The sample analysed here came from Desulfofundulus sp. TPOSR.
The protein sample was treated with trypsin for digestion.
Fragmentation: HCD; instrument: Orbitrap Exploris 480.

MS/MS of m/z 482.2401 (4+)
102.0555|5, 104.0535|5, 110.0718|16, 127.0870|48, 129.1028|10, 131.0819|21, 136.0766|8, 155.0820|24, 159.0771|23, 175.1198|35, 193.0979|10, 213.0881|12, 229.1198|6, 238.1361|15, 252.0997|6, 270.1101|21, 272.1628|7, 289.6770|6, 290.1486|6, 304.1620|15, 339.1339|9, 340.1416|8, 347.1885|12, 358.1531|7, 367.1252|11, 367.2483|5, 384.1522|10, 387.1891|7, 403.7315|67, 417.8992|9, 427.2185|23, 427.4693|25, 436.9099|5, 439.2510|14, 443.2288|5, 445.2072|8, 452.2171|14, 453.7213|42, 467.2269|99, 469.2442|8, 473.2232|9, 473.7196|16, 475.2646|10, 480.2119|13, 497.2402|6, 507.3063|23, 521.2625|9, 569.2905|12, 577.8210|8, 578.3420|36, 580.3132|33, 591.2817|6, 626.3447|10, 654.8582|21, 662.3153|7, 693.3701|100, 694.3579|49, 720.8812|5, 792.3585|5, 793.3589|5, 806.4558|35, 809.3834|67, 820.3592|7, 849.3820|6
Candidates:
1) GYHEMGPIRPPSEGKDR: 99%
PTMs: none | Calculated mass: 1924.9214 Da | Intensity explained: 20% | From protein: Radical SAM superfamily protein (SAMN02745219_00382, A0A1M6BBW2) | Measured neutral mass: 1924.931 Da
Peak annotations:
imm E: 102.0555
imm M: 104.0535
imm H: 110.0718
imm Y: 136.0766
y1: 175.1198
a2: 193.0979
y4++: 238.1361
y2: 290.1486
b3-H2O: 340.1416
b3: 358.1531
y11+++: 417.8992
y15++++: 427.2185
y15++++ iso1: 427.4693
y12+++: 436.9099
y8++: 443.2288
y4: 475.2646
y15+++: 569.2905
y10++: 577.8210
y11++: 626.3447
y12++: 654.8582
Another precursor seems to contribute: SAIDAGFKR (2+), giving b2 159.0771, b3 272.1628, b4 387.1891, y4 507.3063, y5 578.3420, b7 662.3153, y6 693.3701, y7 806.4558